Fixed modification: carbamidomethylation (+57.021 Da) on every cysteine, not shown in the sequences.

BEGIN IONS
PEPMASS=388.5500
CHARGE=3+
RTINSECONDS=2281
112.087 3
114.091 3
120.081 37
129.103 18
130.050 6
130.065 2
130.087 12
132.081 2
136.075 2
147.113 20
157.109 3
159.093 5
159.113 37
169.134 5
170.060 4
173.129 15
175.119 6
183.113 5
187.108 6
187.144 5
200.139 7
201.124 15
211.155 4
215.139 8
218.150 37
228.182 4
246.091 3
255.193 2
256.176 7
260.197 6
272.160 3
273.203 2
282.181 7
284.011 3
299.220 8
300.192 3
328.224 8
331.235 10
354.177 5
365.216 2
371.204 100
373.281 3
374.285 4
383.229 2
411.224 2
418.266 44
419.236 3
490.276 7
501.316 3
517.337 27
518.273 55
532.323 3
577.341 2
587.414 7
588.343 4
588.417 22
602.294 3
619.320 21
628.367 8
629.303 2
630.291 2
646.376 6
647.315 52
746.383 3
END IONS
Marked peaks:
  147.113 y1
  218.150 y2
  331.235 y3
  418.266 y4
  517.337 y5
  646.376 y6
  256.176 b2
  371.204 b3
  518.273 b4
  647.315 b5
  746.383 b6
  129.103 y1-H2O
  130.087 y1-NH3
  200.139 y2-H2O
  201.124 y2-NH3
  628.367 y6-H2O
  120.081 b2-NH3(2+)
  354.177 b3-NH3
  629.303 b5-H2O
  630.291 b5-NH3
  228.182 a2
  490.276 a4
  619.320 a5
  159.113 int(VS-CO)
  187.108 int(VS)
  272.160 int(SLA)
  282.181 int(VSL-H2O)
  300.192 int(VSL)
  112.087 immonium R-NH3
Peptide candidates:
- RVDFEVSLAK [very likely, 90%]
Error: -5.5 ppm; Share of listed intensity explained: 77%; Cleavages seen: 8 of 9; From protein: Polyunsaturated fatty acid lipoxygenase ALOX15 (ALOX15, P16050); Residues: 171-180; Residues the ladder does not order: R1-V2

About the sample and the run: The sample was taken from Homo sapiens. Enzyme: trypsin. Fragmentation method: HCD.